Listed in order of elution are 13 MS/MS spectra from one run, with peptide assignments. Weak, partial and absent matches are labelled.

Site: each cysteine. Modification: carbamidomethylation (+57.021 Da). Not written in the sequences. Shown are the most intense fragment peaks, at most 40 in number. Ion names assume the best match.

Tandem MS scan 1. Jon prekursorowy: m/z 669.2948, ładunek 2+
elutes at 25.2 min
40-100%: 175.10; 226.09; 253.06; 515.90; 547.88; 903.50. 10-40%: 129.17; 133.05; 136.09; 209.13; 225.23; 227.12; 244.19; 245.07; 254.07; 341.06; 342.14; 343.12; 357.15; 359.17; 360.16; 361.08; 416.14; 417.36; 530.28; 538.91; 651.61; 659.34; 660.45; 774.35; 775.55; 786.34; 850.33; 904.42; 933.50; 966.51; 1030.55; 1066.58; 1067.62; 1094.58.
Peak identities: {"y1 +R": 175.10, "y3 +AL": 359.17, "y8": 850.33, "y10 +PM(ox)": 1094.58, "y10²⁺": 547.88, "b2 +DQ": 244.19, "b3 +P": 341.06, "y10-H2O²⁺": 538.91, "b2-H2O": 226.09, "precursor-H2O²⁺": 660.45}
Plausible peptides: {"DQPM(ox)GSM(ox)AEALR": "90%"}
PTMs: oxidation on M4 and oxidation on M7

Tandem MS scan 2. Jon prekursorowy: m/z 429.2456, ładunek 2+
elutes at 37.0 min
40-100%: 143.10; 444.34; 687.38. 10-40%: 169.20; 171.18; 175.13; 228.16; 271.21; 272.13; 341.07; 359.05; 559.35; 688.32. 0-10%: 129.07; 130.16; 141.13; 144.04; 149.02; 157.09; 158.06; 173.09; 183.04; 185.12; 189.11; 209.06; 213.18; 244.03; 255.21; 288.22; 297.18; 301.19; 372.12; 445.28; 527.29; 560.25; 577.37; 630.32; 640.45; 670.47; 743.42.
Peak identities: {"y1 +R": 175.13, "y2 +L": 288.22, "y4 +GV": 444.34, "y5 +D": 559.35, "y6 +A": 630.32, "y7 +G": 687.38, "b2 +GL": 171.18, "b3 +G": 228.16, "y1-H2O": 157.09, "y1-NH3": 158.06, "y7-NH3": 670.47, "a2": 143.10, "y4+i": 445.28, "y5+i": 560.25, "y7+i": 688.32}
Plausible peptides: {"GLGADGVLR": "99%"}
PTMs: none; From protein: Diaminopimelate epimerase (dapF, A0QVY0); Species: Mycolicibacterium smegmatis

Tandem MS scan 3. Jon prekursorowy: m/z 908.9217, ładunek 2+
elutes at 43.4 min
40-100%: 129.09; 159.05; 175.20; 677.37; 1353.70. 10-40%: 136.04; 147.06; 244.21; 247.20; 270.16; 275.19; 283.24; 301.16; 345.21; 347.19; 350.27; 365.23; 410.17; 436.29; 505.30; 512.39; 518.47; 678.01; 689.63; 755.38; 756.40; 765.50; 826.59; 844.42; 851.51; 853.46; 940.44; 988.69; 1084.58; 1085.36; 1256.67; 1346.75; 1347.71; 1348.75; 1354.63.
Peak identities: {"y1 +R": 175.20, "y6": 755.38, "y7 +A": 826.59, "y8 +N": 940.44, "y10 +GS": 1084.58, "y12 +GD": 1256.67, "y13 +P": 1353.70, "y13²⁺": 677.37, "b3 +GVS": 244.21, "b4 +G": 301.16, "y9-H2O²⁺": 505.30, "b4-H2O": 283.24, "a2": 129.09, "a5": 436.29, "Imm-Y": 136.04, "Imm-W": 159.05, "y6+i": 756.40, "y13+i": 1354.63}
Plausible peptides: {"GVSGYPGDGSNAWSAVHR": "99%"}
PTMs: none; From protein: NAD-dependent epimerase/dehydratase (MSMEG_3470, A0QXY6); Species: Mycolicibacterium smegmatis

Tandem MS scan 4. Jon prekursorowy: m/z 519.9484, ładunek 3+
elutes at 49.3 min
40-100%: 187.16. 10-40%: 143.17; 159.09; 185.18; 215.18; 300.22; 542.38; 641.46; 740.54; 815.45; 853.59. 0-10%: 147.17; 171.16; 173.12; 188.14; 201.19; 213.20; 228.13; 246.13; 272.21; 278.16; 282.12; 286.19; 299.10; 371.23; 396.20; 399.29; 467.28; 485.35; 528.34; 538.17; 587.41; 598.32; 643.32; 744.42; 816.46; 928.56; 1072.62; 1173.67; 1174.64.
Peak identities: {"y1 +K": 147.17, "y2 +M": 278.16, "y4 +HL": 528.34, "y5 +D": 643.32, "y6 +T": 744.42, "y7 +A": 815.45, "y8 +I": 928.56, "y10 +GS": 1072.62, "y11 +T": 1173.67, "y11²⁺": 587.41, "b2 +TI": 215.18, "b3 +A": 286.19, "a2": 187.16, "y7+i": 816.46, "y11+i": 1174.64}
Plausible peptides: {"TIAVTGSIATDHLMK": "99%"}
PTMs: none; From protein: Adenosine kinase (MSMEG_4270, A0R059); Species: Mycolicibacterium smegmatis

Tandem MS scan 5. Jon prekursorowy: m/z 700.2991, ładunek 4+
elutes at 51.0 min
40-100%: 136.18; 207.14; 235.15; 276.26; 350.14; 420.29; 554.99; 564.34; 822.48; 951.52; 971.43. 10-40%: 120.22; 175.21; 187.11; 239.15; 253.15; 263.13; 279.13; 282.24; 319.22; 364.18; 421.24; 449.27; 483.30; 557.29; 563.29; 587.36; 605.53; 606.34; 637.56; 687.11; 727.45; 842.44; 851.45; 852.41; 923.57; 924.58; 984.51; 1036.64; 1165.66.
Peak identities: {"y1 +R": 175.21, "y3 +SG": 319.22, "y4 +T": 420.29, "y5 +H": 557.29, "y5²⁺": 279.13, "y11²⁺": 637.56, "b4-NH3": 449.27, "b5-H2O": 563.29, "b5-NH3": 564.34, "b9-NH3": 984.51, "Imm-F": 120.22, "Imm-Y": 136.18}
Plausible peptides: {"QSLHDFGTDFDVYTHEDSM(ox)HTSGR": "90%"}
PTMs: oxidation on M19; From protein: Arginine--tRNA ligase (argS, Q9X5M0); Species: Mycolicibacterium smegmatis

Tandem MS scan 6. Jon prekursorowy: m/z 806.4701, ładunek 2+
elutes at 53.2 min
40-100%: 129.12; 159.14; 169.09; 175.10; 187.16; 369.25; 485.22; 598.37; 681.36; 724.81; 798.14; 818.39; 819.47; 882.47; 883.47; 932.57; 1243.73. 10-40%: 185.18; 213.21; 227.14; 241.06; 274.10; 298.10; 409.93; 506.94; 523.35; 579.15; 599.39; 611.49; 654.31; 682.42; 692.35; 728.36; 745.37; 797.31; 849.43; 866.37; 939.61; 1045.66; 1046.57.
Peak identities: {"y1 +R": 175.10, "y12": 1243.73, "b2 +VL": 213.21, "b3 +R": 369.25, "b5 +PG": 523.35, "b9": 939.61, "a2": 185.18, "precursor-H2O²⁺": 797.31}
Plausible peptides: {"VLRPGGVFLVSTPNR": "90%"}
PTMs: none; From protein: Probable S-adenosylmethionine-dependent methyltransferase MSMEG_2350/MSMEI_2290 (MSMEG_2350, A0QUV5); Species: Mycolicibacterium smegmatis

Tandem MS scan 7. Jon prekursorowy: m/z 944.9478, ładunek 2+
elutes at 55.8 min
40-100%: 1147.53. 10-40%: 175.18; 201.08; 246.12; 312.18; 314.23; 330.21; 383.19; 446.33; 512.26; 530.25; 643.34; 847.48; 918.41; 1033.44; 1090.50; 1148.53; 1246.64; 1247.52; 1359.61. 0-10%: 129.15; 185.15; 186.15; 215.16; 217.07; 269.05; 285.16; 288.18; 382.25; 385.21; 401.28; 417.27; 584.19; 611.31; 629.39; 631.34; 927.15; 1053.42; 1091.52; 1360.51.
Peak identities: {"y1 +R": 175.18, "y2 +A": 246.12, "y4 +AE": 446.33, "y6 +NA": 631.34, "y8 +SE": 847.48, "y9 +A": 918.41, "y10 +D": 1033.44, "y11 +G": 1090.50, "y12 +G": 1147.53, "y13 +V": 1246.64, "y14 +L": 1359.61, "b2 +AE": 201.08, "b3 +I": 314.23, "b4 +S": 401.28, "b5 +E": 530.25, "b6 +L": 643.34, "b4-H2O": 383.19, "b5-H2O": 512.26, "y11+i": 1091.52, "y12+i": 1148.53, "y13+i": 1247.52, "y14+i": 1360.51}
Plausible peptides: {"AEISELVGGDASENAAEAR": "99%"}
PTMs: none; From protein: Anthranilate phosphoribosyltransferase (trpD, A0R048); Species: Mycolicibacterium smegmatis

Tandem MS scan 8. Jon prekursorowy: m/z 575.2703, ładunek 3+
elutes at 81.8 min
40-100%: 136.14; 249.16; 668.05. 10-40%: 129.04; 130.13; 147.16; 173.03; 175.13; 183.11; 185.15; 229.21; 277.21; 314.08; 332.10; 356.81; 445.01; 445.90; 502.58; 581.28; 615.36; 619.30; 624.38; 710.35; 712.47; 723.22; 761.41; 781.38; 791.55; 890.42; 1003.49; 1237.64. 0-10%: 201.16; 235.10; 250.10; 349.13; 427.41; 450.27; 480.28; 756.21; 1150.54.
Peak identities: {"y1 +R": 175.13, "y3 +SS": 349.13, "y4 +M": 480.28, "y5 +T": 581.28, "y6 +E": 710.35, "y7 +A": 781.38, "b3 +TPD": 314.08, "b4 +I": 427.41, "y3-NH3": 332.10}
Plausible peptides: {"TPDIGAVSAMAETMSSR": "90%"}
PTMs: none; From protein: asparagine synthase (glutamine-hydrolyzing) (MSMEI_2532, I7FBU9); Species: Mycolicibacterium smegmatis

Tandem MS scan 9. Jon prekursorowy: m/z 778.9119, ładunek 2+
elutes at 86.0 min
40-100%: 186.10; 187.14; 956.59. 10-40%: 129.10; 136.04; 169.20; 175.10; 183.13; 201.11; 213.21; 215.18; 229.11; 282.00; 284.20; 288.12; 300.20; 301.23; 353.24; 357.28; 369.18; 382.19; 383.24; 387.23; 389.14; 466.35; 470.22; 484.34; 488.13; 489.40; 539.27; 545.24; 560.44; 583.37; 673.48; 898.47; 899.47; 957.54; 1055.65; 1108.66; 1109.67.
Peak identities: {"y5": 489.40, "y6 +A": 560.44, "y7 +L": 673.48, "y10 +PAD": 956.59, "y11 +V": 1055.65, "b2 +LT": 215.18, "b4 +GD": 387.23, "y1-H2O": 129.10, "y2-H2O": 186.10, "y3-NH3": 288.12, "b4-H2O": 369.18, "b5-H2O": 484.34, "b6-H2O": 583.37, "y10+i": 957.54}
Plausible peptides: {"LTGDDVPADLAALTGK": "90%"}
PTMs: none; From protein: 2,3,4,5-tetrahydropyridine-2,6-dicarboxylate N-succinyltransferase (dapD, A0R2G5); Species: Mycolicibacterium smegmatis

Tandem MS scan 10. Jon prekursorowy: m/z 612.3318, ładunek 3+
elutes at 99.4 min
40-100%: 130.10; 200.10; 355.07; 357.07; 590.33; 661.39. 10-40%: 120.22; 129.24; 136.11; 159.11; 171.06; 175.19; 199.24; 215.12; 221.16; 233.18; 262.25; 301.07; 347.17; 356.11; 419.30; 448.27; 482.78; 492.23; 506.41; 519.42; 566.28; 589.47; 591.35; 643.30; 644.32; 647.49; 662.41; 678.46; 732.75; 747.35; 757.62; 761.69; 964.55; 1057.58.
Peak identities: {"y1 +R": 175.19, "y3 +AT": 347.17, "y4 +T": 448.27, "y5 +A": 519.42, "y6 +A": 590.33, "y7 +A": 661.39, "y11": 1057.58, "b2 +GA": 129.24, "y7-H2O": 643.30, "y7-NH3": 644.32, "Imm-F": 120.22, "y7+i": 662.41}
Plausible peptides: {"GAFNLGFAPTVVAAATATR": "90%"}
PTMs: none; From protein: Isochorismatase hydrolase (MSMEG_4976, A0R239); Species: Mycolicibacterium smegmatis

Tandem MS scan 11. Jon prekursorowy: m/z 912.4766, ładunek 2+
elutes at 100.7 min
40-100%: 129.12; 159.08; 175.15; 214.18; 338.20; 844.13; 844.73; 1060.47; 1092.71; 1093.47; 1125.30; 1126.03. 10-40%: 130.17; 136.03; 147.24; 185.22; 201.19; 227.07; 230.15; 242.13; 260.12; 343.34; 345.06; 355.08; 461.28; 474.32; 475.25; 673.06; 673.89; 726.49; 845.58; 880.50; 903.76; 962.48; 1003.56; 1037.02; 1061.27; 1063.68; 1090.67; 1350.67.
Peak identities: {"y1 +K": 147.24, "y2 +I": 260.12, "y4 +TL": 474.32, "y8": 962.48, "y9 +Q": 1090.67, "b2 +KL": 242.13, "b11": 1350.67, "b12²⁺ +T": 726.49, "y1-H2O": 129.12, "y3-H2O": 355.08, "a2": 214.18, "precursor-H2O²⁺": 903.76, "Imm-Y": 136.03}
Plausible peptides: {"KLYEEAQEMLDTLIK": "99%"}
PTMs: none; From protein: Methionine synthase (metH, A0QZX6); Species: Mycolicibacterium smegmatis

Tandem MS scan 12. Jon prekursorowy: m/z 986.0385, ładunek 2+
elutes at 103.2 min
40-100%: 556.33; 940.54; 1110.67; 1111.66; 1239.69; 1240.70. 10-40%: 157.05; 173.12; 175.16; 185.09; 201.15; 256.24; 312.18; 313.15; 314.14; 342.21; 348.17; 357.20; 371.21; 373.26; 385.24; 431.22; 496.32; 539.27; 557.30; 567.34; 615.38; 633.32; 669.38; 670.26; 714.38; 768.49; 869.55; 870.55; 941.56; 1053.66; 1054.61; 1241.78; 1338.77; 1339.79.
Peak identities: {"y1 +R": 175.16, "y2 +H": 312.18, "y4 +PF": 556.33, "y5 +I": 669.38, "y6 +V": 768.49, "y7 +T": 869.55, "y8 +A": 940.54, "y9 +L": 1053.66, "y10 +G": 1110.67, "y11 +E": 1239.69, "y12 +V": 1338.77, "b2 +AL": 185.09, "b3 +A": 256.24, "b4 +E": 385.24, "b6 +FT": 633.32, "y4-NH3": 539.27, "b6-H2O": 615.38, "b7-H2O": 714.38, "a4": 357.20, "y1-H2O or a2": 157.05, "y4+i": 557.30, "y7+i": 870.55, "y8+i": 941.56, "y10+i": 1111.66, "y11+i": 1240.70, "y12+i": 1339.79}
Plausible peptides: {"ALAEFTVEGLATVIPFHR": "99%"}
PTMs: none; From protein: Biotin-dependent acyl-coenzyme A carboxylase alpha3 subunit (accA3, I7G6G9); Species: Mycolicibacterium smegmatis

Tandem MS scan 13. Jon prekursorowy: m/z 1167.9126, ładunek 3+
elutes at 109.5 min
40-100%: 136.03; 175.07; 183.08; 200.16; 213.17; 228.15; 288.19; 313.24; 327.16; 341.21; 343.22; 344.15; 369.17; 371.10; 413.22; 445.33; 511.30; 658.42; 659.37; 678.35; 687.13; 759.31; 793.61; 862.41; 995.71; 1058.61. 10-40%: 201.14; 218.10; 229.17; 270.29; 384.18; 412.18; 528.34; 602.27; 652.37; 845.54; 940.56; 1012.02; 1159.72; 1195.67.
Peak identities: {"y1 +R": 175.07, "y2 +L": 288.19, "y6": 658.42, "y7 +T": 759.31, "y16²⁺": 845.54, "b3 +LGG": 228.15, "b4 +I": 341.21, "a3": 200.16, "y6+i": 659.37}
Plausible peptides: {"LGGIVGTAFQIADDIIDIDSDPDESGKTPGTDLR": "60%"}

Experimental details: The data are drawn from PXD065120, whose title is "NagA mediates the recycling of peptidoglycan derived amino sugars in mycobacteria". The sample was sourced from Mycolicibacterium smegmatis. Conditions of this sample: material: whole cells; medium: Middlebrook 7H9; time: mid-exponential phase (OD600 0.8); genotype: wild type. Proteolysis: trypsin. The data come from Orbitrap Fusion. Fragment tolerance: 0.5 m/z.